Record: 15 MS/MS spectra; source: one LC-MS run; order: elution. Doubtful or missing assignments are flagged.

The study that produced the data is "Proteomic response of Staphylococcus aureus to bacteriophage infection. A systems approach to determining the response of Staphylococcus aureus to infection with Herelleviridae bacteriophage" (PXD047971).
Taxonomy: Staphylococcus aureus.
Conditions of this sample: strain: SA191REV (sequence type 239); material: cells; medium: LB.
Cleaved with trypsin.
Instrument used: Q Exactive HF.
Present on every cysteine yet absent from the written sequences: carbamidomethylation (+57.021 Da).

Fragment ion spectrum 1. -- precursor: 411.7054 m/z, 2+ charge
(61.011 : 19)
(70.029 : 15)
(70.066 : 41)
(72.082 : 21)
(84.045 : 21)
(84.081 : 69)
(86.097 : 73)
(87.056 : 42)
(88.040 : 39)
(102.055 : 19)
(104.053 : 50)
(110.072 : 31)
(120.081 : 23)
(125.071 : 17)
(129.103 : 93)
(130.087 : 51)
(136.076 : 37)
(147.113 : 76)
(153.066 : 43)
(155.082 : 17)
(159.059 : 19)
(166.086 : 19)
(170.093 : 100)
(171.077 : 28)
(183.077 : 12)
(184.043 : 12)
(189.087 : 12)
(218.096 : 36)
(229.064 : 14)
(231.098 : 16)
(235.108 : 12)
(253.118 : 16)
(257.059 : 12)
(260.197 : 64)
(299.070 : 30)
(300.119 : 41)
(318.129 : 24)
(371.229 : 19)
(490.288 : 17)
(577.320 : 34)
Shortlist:
1. NMSTELK 98%
Neutral mass: 821.396 Da
Identified fragments: 147.113: y(1) +K, 260.197: y(2) +L, 490.288: y(4) +TE, 577.320: y(5) +S, 129.103: y(1)-H2O, 130.087: y(1)-NH3, 371.229: y(3)-H2O, 229.064: b(2)-NH3, 87.056: a(1), 218.096: a(2), 300.119: int(STE-H2O), 318.129: int(STE), 84.045: immonium E-H2O, 84.081: immonium K-NH3, 86.097: immonium L/I, 102.055: immonium E, 104.053: immonium M

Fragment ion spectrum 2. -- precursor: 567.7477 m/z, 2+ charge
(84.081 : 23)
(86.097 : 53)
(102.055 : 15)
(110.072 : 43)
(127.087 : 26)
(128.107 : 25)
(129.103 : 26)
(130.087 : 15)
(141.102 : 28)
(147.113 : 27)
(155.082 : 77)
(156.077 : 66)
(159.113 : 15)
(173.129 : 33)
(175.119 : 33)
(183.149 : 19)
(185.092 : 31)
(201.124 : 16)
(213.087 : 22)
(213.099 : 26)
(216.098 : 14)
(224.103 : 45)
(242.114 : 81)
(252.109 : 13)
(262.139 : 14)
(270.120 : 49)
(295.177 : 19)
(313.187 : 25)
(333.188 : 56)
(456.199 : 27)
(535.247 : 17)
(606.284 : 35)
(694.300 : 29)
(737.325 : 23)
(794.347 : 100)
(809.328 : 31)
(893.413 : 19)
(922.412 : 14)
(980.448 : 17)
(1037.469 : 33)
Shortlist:
1. DPLDSEESSR 90%
Species: Staphylococcus aureus
Neutral mass: 1133.481 Da
Identified fragments: 175.119: y(1) +R, 694.300: y(6), 809.328: y(7) +D, 922.412: y(8) +L, 213.087: b(2) +DP, 185.092: a(2), 86.097: immonium L/I, 102.055: immonium E

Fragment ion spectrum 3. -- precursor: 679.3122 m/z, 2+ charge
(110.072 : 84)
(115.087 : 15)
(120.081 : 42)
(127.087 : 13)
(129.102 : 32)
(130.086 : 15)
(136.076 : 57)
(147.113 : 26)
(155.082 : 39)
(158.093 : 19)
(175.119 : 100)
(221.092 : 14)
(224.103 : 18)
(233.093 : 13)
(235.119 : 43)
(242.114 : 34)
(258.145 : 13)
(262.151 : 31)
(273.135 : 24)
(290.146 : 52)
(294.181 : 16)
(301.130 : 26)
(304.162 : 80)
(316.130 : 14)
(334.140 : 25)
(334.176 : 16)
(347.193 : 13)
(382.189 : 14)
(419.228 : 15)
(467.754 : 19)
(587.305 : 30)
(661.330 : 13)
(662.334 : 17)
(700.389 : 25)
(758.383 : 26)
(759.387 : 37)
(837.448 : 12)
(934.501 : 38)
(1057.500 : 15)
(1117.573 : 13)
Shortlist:
1. HYVMVSTYDSR 90%
Neutral mass: 1356.610 Da
Identified fragments: 175.119: y(1) +R, 262.151: y(2) +S, 1057.500: y(9), 301.130: b(2) +HY, 158.093: y(1)-NH3, 382.189: b(3)-H2O, 273.135: a(2), 110.072: immonium H, 136.076: immonium Y

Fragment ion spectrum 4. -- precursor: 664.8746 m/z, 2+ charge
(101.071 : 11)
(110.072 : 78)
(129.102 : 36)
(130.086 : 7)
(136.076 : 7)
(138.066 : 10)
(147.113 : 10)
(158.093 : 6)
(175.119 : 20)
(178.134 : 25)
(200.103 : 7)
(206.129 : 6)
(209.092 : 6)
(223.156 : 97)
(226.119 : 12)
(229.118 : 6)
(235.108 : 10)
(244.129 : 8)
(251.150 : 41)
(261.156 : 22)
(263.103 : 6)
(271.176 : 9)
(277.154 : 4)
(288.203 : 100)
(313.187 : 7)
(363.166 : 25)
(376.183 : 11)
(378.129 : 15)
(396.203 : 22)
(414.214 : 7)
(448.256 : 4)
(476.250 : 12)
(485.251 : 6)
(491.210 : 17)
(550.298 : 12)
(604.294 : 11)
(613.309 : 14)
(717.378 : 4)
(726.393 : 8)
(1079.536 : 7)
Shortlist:
1. KNPDILISTEAK 60%
Neutral mass: 1327.735 Da
Identified fragments: 147.113: y(1) +K, 129.102: y(1)-H2O, 130.086: y(1)-NH3, 226.119: b(2)-NH3, 550.298: b(5)-H2O
Another precursor seems to contribute: HIYAQIIDDNK, charge 2, m/z 665.34; its peaks: 251.150: b(2), 261.156: y(2), 376.183: y(3), 414.214: b(3), 485.251: b(4), 491.210: y(4), 604.294: y(5), 613.309: b(5), 717.378: y(6), 726.393: b(6), 1079.536: y(9)

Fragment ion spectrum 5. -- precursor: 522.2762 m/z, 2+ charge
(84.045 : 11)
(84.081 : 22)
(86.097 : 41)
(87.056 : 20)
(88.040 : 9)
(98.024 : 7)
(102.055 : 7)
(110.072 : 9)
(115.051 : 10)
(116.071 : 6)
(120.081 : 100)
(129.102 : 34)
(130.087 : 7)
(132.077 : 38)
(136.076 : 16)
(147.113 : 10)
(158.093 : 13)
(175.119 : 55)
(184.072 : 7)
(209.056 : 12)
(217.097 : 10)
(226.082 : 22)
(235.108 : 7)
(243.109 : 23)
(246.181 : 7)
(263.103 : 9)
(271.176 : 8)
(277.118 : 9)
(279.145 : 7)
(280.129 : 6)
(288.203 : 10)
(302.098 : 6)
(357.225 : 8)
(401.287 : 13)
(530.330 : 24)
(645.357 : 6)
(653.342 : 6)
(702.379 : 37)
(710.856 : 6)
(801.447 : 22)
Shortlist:
1. NQVGDELLR 99%
Neutral mass: 1042.538 Da
Identified fragments: 175.119: y(1) +R, 288.203: y(2) +L, 401.287: y(3) +L, 530.330: y(4) +E, 645.357: y(5) +D, 702.379: y(6) +G, 801.447: y(7) +V, 243.109: b(2) +NQ, 158.093: y(1)-NH3, 271.176: y(2)-NH3, 226.082: b(2)-NH3, 87.056: a(1), 302.098: int(GDE), 84.045: immonium E-H2O, 86.097: immonium L/I, 88.040: immonium D, 102.055: immonium E

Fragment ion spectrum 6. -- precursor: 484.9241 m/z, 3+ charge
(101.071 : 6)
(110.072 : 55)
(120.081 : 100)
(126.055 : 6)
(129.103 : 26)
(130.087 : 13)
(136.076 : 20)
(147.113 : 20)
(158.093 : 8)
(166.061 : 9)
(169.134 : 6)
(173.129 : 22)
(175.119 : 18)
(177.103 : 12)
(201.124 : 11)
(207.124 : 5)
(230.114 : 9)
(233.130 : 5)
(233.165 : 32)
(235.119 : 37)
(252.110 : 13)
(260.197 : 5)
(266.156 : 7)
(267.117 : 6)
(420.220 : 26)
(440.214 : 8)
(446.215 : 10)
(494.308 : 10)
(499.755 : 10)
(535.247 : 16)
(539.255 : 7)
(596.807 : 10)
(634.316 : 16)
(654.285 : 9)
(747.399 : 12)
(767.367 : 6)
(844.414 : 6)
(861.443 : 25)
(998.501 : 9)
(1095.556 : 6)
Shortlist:
1. LFPPHNIVDTSGR 99%
Neutral mass: 1451.750 Da
Identified fragments: 175.119: y(1) +R, 420.220: y(4) +TSG, 535.247: y(5) +D, 634.316: y(6) +V, 747.399: y(7) +I, 861.443: y(8) +N, 998.501: y(9) +H, 499.755: y(9)^2, 1095.556: y(10) +P, 596.807: y(11)^2 +P, 158.093: y(1)-NH3, 844.414: y(8)-NH3, 233.165: a(2), 207.124: int(PH-CO), 235.119: int(PH), 252.110: int(HN), 446.215: int(PPHN), 110.072: immonium H, 120.081: immonium F

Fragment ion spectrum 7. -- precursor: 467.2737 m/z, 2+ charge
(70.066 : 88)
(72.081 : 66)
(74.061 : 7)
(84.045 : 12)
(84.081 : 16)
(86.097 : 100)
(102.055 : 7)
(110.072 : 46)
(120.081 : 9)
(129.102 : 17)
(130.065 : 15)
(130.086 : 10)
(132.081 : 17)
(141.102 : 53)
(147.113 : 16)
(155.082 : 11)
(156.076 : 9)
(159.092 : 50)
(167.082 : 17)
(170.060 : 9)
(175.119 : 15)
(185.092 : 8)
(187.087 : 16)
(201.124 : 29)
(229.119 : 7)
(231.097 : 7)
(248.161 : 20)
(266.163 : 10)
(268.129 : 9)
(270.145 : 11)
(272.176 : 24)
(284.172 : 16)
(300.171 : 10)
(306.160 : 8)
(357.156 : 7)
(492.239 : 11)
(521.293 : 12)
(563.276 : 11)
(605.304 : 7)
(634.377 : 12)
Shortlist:
1. LWISSVTK 98%
Species: Staphylococcus aureus
Neutral mass: 932.533 Da
Identified fragments: 147.113: y(1) +K, 248.161: y(2) +T, 521.293: y(5) +SSV, 634.377: y(6) +I, 300.171: b(2) +LW, 129.102: y(1)-H2O, 130.086: y(1)-NH3, 272.176: a(2), 72.081: immonium V, 74.061: immonium T, 84.081: immonium K-NH3, 86.097: immonium L/I, 159.092: immonium W

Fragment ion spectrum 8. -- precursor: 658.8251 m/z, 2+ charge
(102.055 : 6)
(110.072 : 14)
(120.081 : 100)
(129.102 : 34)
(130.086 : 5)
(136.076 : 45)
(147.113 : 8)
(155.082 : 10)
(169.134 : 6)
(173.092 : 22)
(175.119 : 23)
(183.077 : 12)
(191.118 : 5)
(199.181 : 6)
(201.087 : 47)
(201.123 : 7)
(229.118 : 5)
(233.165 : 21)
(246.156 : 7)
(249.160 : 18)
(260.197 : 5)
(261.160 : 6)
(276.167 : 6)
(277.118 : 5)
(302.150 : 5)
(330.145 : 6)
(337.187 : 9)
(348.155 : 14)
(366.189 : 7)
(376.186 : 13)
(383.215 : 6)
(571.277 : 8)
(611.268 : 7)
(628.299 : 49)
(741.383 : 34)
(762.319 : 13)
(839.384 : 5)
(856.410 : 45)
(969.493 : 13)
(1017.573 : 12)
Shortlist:
1. EAFIDIGGMHAR 99%
Neutral mass: 1315.636 Da
Identified fragments: 175.119: y(1) +R, 246.156: y(2) +A, 383.215: y(3) +H, 571.277: y(5) +GM, 628.299: y(6) +G, 741.383: y(7) +I, 856.410: y(8) +D, 969.493: y(9) +I, 201.087: b(2) +EA, 348.155: b(3) +F, 366.189: y(3)-NH3, 611.268: y(6)-NH3, 839.384: y(8)-NH3, 183.077: b(2)-H2O, 330.145: b(3)-H2O, 102.055: a(1), 173.092: a(2), 201.123: int(ID-CO), 229.118: int(ID), 233.165: int(FI-CO), 261.160: int(FI), 376.186: int(FID), 110.072: immonium H, 120.081: immonium F

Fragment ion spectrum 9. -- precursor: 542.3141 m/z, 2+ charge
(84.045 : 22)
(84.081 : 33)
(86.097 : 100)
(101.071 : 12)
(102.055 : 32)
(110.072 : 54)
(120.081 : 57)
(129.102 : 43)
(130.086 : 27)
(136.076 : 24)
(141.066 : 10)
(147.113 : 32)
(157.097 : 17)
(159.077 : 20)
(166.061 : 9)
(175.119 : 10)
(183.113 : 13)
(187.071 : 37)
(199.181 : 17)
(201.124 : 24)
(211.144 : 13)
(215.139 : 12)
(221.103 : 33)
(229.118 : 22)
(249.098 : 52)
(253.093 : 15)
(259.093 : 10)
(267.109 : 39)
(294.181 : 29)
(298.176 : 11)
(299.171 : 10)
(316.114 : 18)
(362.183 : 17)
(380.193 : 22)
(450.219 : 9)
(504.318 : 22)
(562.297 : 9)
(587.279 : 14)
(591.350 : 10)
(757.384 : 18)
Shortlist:
1. EHLLSPLFK 99%
Neutral mass: 1082.614 Da
Identified fragments: 147.113: y(1) +K, 294.181: y(2) +F, 504.318: y(4) +PL, 591.350: y(5) +S, 267.109: b(2) +EH, 380.193: b(3) +L, 129.102: y(1)-H2O, 130.086: y(1)-NH3, 249.098: b(2)-H2O, 362.183: b(3)-H2O, 562.297: b(5)-H2O, 102.055: a(1), 183.113: int(LS-H2O), 201.124: int(LS), 211.144: int(PL), 298.176: int(LSP), 84.045: immonium E-H2O, 84.081: immonium K-NH3, 86.097: immonium L/I, 110.072: immonium H, 120.081: immonium F

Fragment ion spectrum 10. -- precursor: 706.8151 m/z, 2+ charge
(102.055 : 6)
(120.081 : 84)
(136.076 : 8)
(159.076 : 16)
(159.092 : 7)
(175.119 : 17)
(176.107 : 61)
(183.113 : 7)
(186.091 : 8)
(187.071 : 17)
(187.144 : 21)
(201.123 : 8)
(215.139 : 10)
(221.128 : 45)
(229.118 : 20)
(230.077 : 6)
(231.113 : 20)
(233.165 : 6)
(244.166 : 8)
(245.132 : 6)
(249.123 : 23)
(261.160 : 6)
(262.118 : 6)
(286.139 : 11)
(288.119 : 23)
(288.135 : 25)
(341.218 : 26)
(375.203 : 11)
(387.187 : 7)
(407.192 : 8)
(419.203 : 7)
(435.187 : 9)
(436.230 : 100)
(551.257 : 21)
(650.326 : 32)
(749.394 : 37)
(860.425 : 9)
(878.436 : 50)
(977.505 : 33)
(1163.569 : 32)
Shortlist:
1. NDYEFDLGHFR 60%
Neutral mass: 1411.616 Da
Identified fragments: 175.119: y(1) +R, 230.077: b(2) +ND, 102.055: immonium E, 120.081: immonium F, 136.076: immonium Y
Another precursor seems to contribute: FTGEVEVVDGGFR, charge 2, m/z 706.35; its peaks: 249.123: b(2), 435.187: b(4), 436.230: y(4), 551.257: y(5), 650.326: y(6), 749.394: y(7), 878.436: y(8), 977.505: y(9), 1163.569: y(11)

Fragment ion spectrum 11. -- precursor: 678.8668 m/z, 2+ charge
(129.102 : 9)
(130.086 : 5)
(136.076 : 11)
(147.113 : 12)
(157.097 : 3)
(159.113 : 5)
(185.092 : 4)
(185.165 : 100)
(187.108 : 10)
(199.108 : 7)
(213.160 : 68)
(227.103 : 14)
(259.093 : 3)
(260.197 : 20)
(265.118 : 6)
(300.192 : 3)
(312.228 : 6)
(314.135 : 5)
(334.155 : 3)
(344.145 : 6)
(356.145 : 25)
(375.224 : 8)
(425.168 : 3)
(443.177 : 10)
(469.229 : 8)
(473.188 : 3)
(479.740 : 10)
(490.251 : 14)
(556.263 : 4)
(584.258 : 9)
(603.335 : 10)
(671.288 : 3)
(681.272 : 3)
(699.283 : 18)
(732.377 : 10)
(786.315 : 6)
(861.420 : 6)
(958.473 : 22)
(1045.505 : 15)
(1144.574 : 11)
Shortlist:
1. VIVSPEEIDDLK 99%
Species: Staphylococcus aureus
Neutral mass: 1355.719 Da
Identified fragments: 147.113: y(1) +K, 260.197: y(2) +L, 375.224: y(3) +D, 490.251: y(4) +D, 603.335: y(5) +I, 732.377: y(6) +E, 861.420: y(7) +E, 958.473: y(8) +P, 479.740: y(8)^2, 1045.505: y(9) +S, 1144.574: y(10) +V, 213.160: b(2) +VI, 312.228: b(3) +V, 129.102: y(1)-H2O, 130.086: y(1)-NH3, 185.165: a(2), 157.097: int(SP-CO), 159.113: int(VS-CO), 185.092: int(SP), 187.108: int(VS), 199.108: int(PE-CO), 227.103: int(PE), 259.093: int(EE), 300.192: int(IVS), 314.135: int(SPE), 344.145: int(IDD), 356.145: int(PEE), 443.177: int(SPEE), 469.229: int(PEEI), 473.188: int(EIDD), 584.258: int(PEEID), 699.283: int(PEEIDD)

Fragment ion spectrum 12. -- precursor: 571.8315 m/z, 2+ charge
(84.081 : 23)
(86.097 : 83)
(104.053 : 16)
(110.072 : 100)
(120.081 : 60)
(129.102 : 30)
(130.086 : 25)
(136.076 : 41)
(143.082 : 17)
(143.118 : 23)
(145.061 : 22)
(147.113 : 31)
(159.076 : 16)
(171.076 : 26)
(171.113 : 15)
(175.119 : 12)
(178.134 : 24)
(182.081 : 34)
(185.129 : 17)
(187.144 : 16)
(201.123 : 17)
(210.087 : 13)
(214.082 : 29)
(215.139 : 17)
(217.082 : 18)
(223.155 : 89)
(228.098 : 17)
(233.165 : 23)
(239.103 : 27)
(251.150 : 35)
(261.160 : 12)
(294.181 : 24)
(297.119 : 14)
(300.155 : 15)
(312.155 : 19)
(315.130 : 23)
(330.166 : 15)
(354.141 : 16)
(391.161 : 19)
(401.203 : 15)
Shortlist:
1. HISLIADVFK 90%
Species: Staphylococcus aureus
Neutral mass: 1141.648 Da
Identified fragments: 147.113: y(1) +K, 294.181: y(2) +F, 251.150: b(2) +HI, 129.102: y(1)-H2O, 130.086: y(1)-NH3, 223.155: a(2), 185.129: int(IA), 201.123: int(IS), 300.155: int(IAD), 84.081: immonium K-NH3, 86.097: immonium L/I, 110.072: immonium H, 120.081: immonium F

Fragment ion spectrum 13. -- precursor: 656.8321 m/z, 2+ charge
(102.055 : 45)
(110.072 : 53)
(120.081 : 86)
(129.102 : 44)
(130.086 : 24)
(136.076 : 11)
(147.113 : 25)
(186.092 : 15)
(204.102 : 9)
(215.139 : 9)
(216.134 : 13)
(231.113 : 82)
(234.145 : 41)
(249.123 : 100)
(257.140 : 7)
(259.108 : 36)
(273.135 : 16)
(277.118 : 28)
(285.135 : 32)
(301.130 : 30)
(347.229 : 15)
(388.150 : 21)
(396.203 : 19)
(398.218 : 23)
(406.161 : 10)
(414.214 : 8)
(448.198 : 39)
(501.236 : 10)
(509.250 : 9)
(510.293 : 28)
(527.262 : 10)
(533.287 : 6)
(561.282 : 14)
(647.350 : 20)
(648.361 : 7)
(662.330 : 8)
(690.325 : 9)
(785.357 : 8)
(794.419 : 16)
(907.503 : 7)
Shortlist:
1. EFELFHYLSK 99%
Neutral mass: 1311.650 Da
Identified fragments: 147.113: y(1) +K, 234.145: y(2) +S, 347.229: y(3) +L, 510.293: y(4) +Y, 647.350: y(5) +H, 794.419: y(6) +F, 907.503: y(7) +L, 277.118: b(2) +EF, 406.161: b(3) +E, 129.102: y(1)-H2O, 130.086: y(1)-NH3, 216.134: y(2)-H2O, 259.108: b(2)-H2O, 388.150: b(3)-H2O, 501.236: b(4)-H2O, 785.357: b(6)-H2O, 102.055: a(1), 249.123: a(2), 257.140: int(FH-CO), 273.135: int(HY-CO), 285.135: int(FH), 301.130: int(HY), 398.218: int(LFH), 414.214: int(HYL), 448.198: int(FHY), 527.262: int(ELFH), 561.282: int(LFHY), 110.072: immonium H, 120.081: immonium F, 136.076: immonium Y

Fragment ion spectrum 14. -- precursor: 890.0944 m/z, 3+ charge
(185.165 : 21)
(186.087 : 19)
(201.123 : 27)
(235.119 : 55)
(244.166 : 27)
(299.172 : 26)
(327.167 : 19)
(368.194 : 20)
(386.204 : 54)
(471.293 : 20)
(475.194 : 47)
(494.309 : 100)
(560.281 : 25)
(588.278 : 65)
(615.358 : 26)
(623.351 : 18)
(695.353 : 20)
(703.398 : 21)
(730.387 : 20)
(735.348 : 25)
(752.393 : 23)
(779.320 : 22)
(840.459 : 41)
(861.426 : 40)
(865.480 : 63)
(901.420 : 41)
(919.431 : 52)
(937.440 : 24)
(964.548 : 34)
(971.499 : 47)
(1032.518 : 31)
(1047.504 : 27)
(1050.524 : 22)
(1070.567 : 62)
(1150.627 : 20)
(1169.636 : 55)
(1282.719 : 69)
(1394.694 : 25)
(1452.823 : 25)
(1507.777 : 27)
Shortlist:
1. IPSQFQGFMTELNQWMDTNRPK 90%
Species: Staphylococcus aureus
Neutral mass: 2667.261 Da
Identified fragments: 244.166: y(2) +PK, 615.358: y(5) +TNR, 730.387: y(6) +D, 861.426: y(7) +M, 1047.504: y(8) +W

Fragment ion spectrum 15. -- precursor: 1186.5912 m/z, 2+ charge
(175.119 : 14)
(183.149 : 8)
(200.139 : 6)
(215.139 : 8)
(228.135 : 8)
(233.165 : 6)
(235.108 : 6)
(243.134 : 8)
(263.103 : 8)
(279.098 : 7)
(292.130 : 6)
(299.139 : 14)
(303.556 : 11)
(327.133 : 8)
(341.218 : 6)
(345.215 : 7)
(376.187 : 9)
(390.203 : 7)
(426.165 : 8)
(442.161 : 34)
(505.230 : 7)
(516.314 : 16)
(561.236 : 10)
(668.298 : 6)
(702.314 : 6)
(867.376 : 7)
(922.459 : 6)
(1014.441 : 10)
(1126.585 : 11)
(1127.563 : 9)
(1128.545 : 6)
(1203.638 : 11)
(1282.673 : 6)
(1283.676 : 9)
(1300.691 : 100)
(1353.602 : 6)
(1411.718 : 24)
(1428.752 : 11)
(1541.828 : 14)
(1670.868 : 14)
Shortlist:
1. YYDFIEIQPPALYQDLIDR 99%
Neutral mass: 2371.168 Da
Identified fragments: 175.119: y(1) +R, 516.314: y(4) +LID, 922.459: y(7) +YQD, 1203.638: y(10) +PAL, 1300.691: y(11) +P, 1428.752: y(12) +Q, 1541.828: y(13) +I, 1670.868: y(14) +E, 327.133: b(2) +YY, 442.161: b(3) +D, 702.314: b(5) +FI, 1282.673: y(11)-H2O, 1411.718: y(12)-NH3, 299.139: a(2), 215.139: int(IE-CO), 235.108: int(DF-CO), 243.134: int(IE), 263.103: int(DF), 279.098: int(YD), 292.130: int(YQ), 376.187: int(DFI), 390.203: int(FIE), 426.165: int(YDF), 505.230: int(DFIE), 1283.676: y(11)-H2O M+1